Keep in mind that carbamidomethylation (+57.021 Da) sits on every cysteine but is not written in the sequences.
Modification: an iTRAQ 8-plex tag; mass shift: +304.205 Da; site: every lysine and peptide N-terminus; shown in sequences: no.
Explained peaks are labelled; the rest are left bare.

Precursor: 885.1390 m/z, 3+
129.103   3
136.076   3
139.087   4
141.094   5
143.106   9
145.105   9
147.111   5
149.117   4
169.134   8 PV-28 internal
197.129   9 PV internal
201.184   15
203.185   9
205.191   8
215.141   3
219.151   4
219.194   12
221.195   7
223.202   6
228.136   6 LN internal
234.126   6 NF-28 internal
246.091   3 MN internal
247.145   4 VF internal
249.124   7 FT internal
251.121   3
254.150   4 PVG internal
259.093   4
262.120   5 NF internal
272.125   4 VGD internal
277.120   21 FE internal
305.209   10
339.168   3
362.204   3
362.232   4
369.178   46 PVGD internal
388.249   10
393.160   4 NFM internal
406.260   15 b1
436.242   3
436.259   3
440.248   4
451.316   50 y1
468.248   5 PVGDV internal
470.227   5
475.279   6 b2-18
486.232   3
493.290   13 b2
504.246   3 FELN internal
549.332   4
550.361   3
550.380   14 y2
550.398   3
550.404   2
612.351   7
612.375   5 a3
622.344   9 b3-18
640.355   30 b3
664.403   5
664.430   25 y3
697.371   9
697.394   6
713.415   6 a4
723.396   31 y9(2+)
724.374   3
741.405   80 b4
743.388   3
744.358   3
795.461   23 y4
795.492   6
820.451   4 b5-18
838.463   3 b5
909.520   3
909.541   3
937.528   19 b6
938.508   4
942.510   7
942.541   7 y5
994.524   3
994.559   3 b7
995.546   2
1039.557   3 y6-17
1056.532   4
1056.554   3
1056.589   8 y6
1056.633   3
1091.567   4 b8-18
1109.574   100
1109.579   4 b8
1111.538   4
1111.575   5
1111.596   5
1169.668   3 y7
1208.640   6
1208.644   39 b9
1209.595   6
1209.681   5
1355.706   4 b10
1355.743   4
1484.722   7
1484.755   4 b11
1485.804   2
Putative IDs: {"TSFTPVGDVFELNFMNVK": "99%"}
Chemical formula: C108[13C]14H189N27[15N]2O34S | Monoisotopic mass: 2652.4083 Da | Precursor error: -4.9 ppm | Bonds covered: 17 of 17 | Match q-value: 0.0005 | From protein: Dolichyl-diphosphooligosaccharide--protein glycosyltransferase subunit 2 (RPN2, A0ABI8AH34) | Protein positions: 365-382 | Neutral mass: 2652.395 Da

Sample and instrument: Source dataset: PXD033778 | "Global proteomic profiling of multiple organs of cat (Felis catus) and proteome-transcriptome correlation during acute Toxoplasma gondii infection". Sample species: Felis catus. Conditions of this sample: time: 7 days post-infection. The proteins had been digested by trypsin. Data acquired on TripleTOF 5600.